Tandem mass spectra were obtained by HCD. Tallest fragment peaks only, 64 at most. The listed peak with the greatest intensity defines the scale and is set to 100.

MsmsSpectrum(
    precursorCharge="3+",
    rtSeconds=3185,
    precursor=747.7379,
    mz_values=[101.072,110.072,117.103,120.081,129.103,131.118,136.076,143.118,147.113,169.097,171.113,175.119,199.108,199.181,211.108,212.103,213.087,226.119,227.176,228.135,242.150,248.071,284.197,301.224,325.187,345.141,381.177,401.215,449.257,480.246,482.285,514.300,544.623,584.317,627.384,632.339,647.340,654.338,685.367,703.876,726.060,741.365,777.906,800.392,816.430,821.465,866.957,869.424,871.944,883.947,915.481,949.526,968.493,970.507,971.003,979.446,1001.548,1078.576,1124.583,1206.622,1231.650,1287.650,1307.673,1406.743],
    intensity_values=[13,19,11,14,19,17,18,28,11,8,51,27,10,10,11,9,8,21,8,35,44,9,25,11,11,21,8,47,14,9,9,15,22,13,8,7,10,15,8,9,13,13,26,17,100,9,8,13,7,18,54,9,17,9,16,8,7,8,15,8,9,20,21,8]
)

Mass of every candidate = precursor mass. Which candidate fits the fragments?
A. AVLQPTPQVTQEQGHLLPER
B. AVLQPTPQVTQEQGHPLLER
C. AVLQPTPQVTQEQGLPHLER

Option A. b and y ions matched to peaks: 17 for A, 15 for B and 14 for C.

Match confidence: 99%
Assigned peaks: 175.119 -> y1 +R, 401.215 -> y3 +PE, 514.300 -> y4 +L, 627.384 -> y5 +L, 821.465 -> y7 +GH, 949.526 -> y8 +Q, 1078.576 -> y9 +E, 1206.622 -> y10 +Q, 1307.673 -> y11 +T, 654.338 -> y11++, 1406.743 -> y12 +V, 703.876 -> y12++, 816.430 -> y14++ +PQ, 866.957 -> y15++ +T, 915.481 -> y16++ +P, 171.113 -> b2 +AV, 284.197 -> b3 +L, 970.507 -> y17-H2O++, 971.003 -> y17-NH3++, 143.118 -> a2, 199.108 -> internal PT, 199.181 -> internal LL-CO, 226.119 -> internal QP, 227.176 -> internal LL, 228.135 -> internal QV, 242.150 -> internal LQ, 325.187 -> internal PQV, 101.072 -> imm Q, 110.072 -> imm H